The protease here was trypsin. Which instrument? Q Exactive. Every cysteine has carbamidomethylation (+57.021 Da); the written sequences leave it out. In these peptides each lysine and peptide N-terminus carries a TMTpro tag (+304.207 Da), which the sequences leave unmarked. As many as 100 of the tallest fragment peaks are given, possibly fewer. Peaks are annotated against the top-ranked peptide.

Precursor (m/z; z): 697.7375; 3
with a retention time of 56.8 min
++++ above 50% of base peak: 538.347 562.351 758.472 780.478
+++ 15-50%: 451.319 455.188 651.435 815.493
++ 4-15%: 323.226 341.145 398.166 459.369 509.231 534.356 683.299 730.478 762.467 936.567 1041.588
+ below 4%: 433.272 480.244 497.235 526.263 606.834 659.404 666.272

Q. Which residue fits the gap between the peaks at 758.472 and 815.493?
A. Gap 57.021: glycine (G), residue mass 57.021.

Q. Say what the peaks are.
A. 341.145 is int. PEN | 398.166 is int. GPEN | 451.319 is y1 | 480.244 is int. PVGPE | 497.235 is int. PENGV | 534.356 is a3 | 538.347 is y2 | 562.351 is b3 | 651.435 is y3 | 659.404 is b4 | 730.478 is a5 | 758.472 is b5 | 762.467 is y4-H2O | 780.478 is y4 | 815.493 is b6 | 936.567 is y6 | 1041.588 is b8

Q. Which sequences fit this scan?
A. SGLPVGPENGVELSK (secure)

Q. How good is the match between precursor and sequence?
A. The computed m/z is 697.7362; the error is therefore +1.8 ppm.

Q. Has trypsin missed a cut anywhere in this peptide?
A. There are none.